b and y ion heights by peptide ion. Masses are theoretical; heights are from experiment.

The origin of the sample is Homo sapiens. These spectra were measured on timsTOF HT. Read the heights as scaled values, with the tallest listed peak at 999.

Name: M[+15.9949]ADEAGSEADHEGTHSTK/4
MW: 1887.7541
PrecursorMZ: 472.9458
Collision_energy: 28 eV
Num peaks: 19
334.107 329 b3
335.193 206 y3
448.715 417 y8++
463.149 405 b4
472.251 270 y4
506.228 394 y9++
534.186 300 b5
541.747 623 y10++
591.208 417 b6
606.268 376 y11++
630.321 194 y6
649.784 411 y12++
678.295 470 y13++
713.813 999 y14++
759.363 264 y7
807.283 217 b8
896.422 247 y8
1011.449 282 y9
1082.486 247 y10

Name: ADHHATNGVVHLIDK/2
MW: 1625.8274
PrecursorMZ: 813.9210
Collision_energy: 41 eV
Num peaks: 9
375.224 530 y3
461.189 515 b4
532.226 741 b5
625.367 651 y5
804.338 999 b8
880.525 923 y8
1095.616 500 y10
1166.653 560 y11
1303.712 530 y12

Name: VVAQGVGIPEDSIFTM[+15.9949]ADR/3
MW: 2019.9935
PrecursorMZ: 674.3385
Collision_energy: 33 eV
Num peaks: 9
609.266 666 y5
649.290 999 y11++
724.435 213 b8
756.334 265 y6
1071.478 427 y9
1152.589 384 b12
1200.520 282 y10
1265.674 384 b13
1297.573 521 y11

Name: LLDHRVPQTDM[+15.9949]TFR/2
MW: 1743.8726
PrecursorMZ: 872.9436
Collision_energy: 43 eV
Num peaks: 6
342.202 706 b3
479.261 466 b4
570.270 999 y4
914.404 533 y7
1011.456 346 y8
1175.617 972 b10

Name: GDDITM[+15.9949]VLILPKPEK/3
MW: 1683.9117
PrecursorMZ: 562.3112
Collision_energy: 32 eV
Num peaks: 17
276.155 315 y2
288.083 266 b3
373.208 901 y3
401.167 188 b4
469.308 233 y8++
501.303 172 y4
518.842 291 y9++
592.360 172 y10++
598.356 999 y5
642.883 565 y11++
711.440 282 y6
748.318 291 b7
756.939 221 y13++
824.524 663 y7
861.402 209 b8
937.608 336 y8
1036.677 401 y9

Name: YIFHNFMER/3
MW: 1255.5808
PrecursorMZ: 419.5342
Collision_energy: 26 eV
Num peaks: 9
304.162 274 y2
417.190 999 y6++
435.202 445 y3
490.724 759 y7++
547.266 342 y8++
582.270 554 y4
696.313 486 y5
833.372 329 y6
980.441 267 y7

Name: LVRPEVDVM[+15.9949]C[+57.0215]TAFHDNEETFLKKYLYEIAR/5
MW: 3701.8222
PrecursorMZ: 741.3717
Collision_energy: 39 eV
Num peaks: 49
246.156 293 y2
298.182 98 b5++
326.177 153 y5++
359.240 306 y3
369.261 165 b3
405.229 241 b7++
454.764 223 b8++
464.250 174 y7++
466.314 281 b4
488.283 373 y4
528.281 162 b9++
528.298 474 y8++
592.345 217 y9++
595.356 702 b5
608.297 306 b10++
648.887 217 y10++
651.346 578 y5
658.820 302 b11++
694.339 416 b12++
694.425 345 b6
722.422 318 y11++
764.430 895 y6
772.945 217 y12++
809.452 211 b7
837.467 281 y13++
893.916 150 b15++
901.988 229 y14++
908.520 336 b8
927.493 944 y7
950.938 180 b16++
959.009 180 y15++
1015.459 150 b17++
1016.523 999 y16++
1055.555 183 b9
1055.588 480 y8
1079.980 183 b18++
1085.052 321 y17++
1130.504 156 b19++
1158.587 235 y18++
1183.683 177 y9
1194.105 232 y19++
1204.038 144 b20++
1244.629 226 y20++
1296.767 137 y10
1324.628 278 b22++
1324.644 183 y21++
1388.675 104 b23++
1443.836 92 y11
1505.210 162 y24++

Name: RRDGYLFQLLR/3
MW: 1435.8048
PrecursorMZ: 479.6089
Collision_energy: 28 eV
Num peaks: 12
288.203 535 y2
381.206 590 b6++
401.287 440 y3
454.741 999 b7++
485.258 307 b4
518.770 574 b8++
529.346 865 y4
575.312 315 b9++
631.854 307 b10++
676.414 322 y5
1009.583 291 y8
1124.610 322 y9

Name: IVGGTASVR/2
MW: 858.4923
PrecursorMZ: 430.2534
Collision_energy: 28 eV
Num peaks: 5
432.257 264 y4
533.304 180 y5
590.326 141 y6
647.347 999 y7
746.416 282 y8

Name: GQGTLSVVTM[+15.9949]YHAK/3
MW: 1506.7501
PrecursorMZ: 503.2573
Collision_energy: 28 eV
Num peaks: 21
243.109 317 b3
344.156 156 b4
355.209 625 y3
383.681 343 y6++
433.215 460 y7++
457.241 248 b5
482.750 717 y8++
518.272 487 y4
526.266 500 y9++
544.273 230 b6
582.808 547 y10++
633.332 200 y11++
643.341 174 b7
661.842 278 y12++
665.308 187 y5
766.355 999 y6
843.457 182 b9
865.424 348 y7
964.492 200 y8
1051.524 269 y9
1164.608 235 y10

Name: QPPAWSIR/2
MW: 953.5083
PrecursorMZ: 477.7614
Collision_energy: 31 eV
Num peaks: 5
375.235 339 y3
561.314 999 y4
632.352 434 y5
729.404 617 y6
826.457 452 y7

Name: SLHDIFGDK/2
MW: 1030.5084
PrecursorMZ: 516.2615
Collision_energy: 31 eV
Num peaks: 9
262.140 362 y2
319.161 236 y3
453.209 666 b4
466.230 696 y4
566.293 371 b5
579.314 999 y5
713.362 392 b6
770.383 291 b7
885.410 299 b8

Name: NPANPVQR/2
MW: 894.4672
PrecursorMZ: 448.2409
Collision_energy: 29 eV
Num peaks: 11
212.103 73 b2
283.140 43 b3
303.178 215 y2
397.183 77 b4
402.246 226 y3
494.236 33 b5
499.299 207 y4
593.304 36 b6
613.342 999 y5
684.379 580 y6
781.432 152 y7